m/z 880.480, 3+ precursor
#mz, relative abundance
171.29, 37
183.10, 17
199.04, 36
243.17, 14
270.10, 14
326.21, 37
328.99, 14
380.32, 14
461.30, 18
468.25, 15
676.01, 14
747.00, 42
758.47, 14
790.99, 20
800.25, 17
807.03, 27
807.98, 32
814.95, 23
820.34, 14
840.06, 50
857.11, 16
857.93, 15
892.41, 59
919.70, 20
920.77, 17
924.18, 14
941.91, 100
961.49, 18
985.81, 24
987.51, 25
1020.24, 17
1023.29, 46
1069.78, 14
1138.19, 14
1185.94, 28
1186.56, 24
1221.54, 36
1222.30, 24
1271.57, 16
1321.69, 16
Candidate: VVAPDLYVAVGISGAIQHLAGMKDSK
Probability correct: 60%
Close rivals: none close
Observed mass: 2638.418 Da
Fragment ions: y19++ at 941.91, y18++ at 892.41, y20++ at 1023.29, a2 at 171.29, b2 at 199.04, y24++ at 1221.54, y23++ at 1185.94, y16++ at 807.03, y23+++ at 790.99, b3 at 270.10, b7 at 758.47

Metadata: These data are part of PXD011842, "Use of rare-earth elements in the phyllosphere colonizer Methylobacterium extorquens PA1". Organism(s): Methylorubrum extorquens PA1. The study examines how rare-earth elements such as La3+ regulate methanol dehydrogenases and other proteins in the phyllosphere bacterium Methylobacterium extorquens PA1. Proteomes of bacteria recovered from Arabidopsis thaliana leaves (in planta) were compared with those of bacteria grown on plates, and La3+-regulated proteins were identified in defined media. Experimental condition: strain: PA1; material: bacterial cells. The digestion used trypsin. Setup: Orbitrap Fusion, HCD. Fragment tolerance: 0.5 m/z.